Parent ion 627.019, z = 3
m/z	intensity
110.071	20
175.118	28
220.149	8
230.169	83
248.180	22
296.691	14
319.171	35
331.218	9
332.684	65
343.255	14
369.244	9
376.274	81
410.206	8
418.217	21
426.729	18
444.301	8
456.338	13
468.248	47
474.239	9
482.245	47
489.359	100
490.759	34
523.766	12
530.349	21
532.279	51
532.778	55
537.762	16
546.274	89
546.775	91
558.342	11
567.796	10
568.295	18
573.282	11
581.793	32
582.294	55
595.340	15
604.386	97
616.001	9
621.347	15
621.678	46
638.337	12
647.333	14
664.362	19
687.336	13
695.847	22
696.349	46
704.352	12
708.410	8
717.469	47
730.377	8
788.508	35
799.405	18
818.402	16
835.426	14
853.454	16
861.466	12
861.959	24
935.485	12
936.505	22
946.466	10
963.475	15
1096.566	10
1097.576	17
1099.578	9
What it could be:
1) [TMT6plex]-RYDGNQQALDLK[TMT6plex] (confident)
Modifications: a TMT 6/10/11-plex tag on the N-terminus and a TMT 6/10/11-plex tag on K12; Formula: C76[13C]8H137N21[15N]2O25; Monoisotopic mass: 1878.0365 Da; Share of listed intensity explained: 55%; Protein: Nuclear RNA export factor 1 (Nxf1, Q99JX7); Measured neutral mass: 1878.035 Da
Peak annotations:
110.071	20	unassigned
175.118	28	unassigned
220.149	8	unassigned
230.169	83	cleaved tag
248.180	22	unassigned
296.691	14	unassigned
319.171	35	unassigned
331.218	9	unassigned
332.684	65	b3++
343.255	14	unassigned
369.244	9	unassigned
376.274	81	y1+
410.206	8	unassigned
418.217	21	b5++
426.729	18	unassigned
444.301	8	unassigned
456.338	13	unassigned
468.248	47	unassigned
474.239	9	unassigned
482.245	47	b6++
489.359	100	y2+
490.759	34	unassigned
523.766	12	unassigned
530.349	21	unassigned
532.279	51	unassigned
532.778	55	unassigned
537.762	16	b7-NH3++
546.274	89	b7++
546.775	91	b7++ isotope
558.342	11	unassigned
567.796	10	unassigned
568.295	18	unassigned
573.282	11	b8-NH3++
581.793	32	b8++
582.294	55	unassigned
595.340	15	unassigned
604.386	97	y3+
616.001	9	unassigned
621.347	15	parent-NH3+++
621.678	46	unassigned
638.337	12	b9++
647.333	14	b3-NH3+
664.362	19	b3+
687.336	13	b10-NH3++
695.847	22	b10++
696.349	46	unassigned
704.352	12	b4-NH3+
708.410	8	unassigned
717.469	47	y4+
730.377	8	unassigned
788.508	35	y5+
799.405	18	unassigned
818.402	16	b5-NH3+
835.426	14	b5+
853.454	16	unassigned
861.466	12	unassigned
861.959	24	unassigned
935.485	12	a6+
936.505	22	unassigned
946.466	10	unassigned
963.475	15	b6+
1096.566	10	unassigned
1097.576	17	unassigned
1099.578	9	unassigned

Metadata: Species listed for the study: Homo sapiens and Mus musculus. Lysis, reduction/alkylation, SP3 trypsin digestion, TMT isobaric labelling, pooling, offline high pH reversed-phase fractionation; nanoLC C18 with DDA on Orbitrap Fusion Lumos, positive mode. Conditions of this sample: method: TMT isobaric labelling, high pH reversed-phase fractionation, nanoLC-MS/MS DDA; fraction: fraction 11. Digestion was done with trypsin. Peptide fragmentation: HCD.